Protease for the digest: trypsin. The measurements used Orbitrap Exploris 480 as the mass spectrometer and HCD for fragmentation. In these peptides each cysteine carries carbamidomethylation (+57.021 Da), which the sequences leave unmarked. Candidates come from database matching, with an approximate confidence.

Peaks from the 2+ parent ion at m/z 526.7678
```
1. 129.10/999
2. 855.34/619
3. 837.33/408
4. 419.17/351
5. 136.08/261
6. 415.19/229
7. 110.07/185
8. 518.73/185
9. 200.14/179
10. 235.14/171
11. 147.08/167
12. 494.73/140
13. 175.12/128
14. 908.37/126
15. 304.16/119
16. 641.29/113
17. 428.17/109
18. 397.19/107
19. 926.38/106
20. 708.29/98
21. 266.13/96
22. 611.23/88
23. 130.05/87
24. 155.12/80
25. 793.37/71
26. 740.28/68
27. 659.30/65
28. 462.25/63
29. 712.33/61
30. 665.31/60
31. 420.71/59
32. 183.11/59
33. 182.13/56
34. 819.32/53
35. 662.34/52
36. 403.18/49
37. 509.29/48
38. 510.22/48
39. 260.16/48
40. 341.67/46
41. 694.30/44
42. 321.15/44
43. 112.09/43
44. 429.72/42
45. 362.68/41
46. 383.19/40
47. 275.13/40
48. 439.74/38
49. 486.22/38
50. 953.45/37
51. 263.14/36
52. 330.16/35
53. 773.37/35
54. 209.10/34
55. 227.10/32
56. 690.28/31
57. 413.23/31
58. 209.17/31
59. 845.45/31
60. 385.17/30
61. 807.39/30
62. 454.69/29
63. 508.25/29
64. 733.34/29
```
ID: VYQHHQLQ
Match confidence: 80%
Neutral mass: 1051.521 Da
Annotation:
Imm-H 110.07
y1-NH3 130.05
Imm-Y 136.08
y1 147.08
a2 235.14
y2 260.16
b2 263.14
b6^2 397.19
y4-NH3 508.25
y5 662.34
b5 665.31
y6-NH3 773.37
b6 793.37
y7 953.45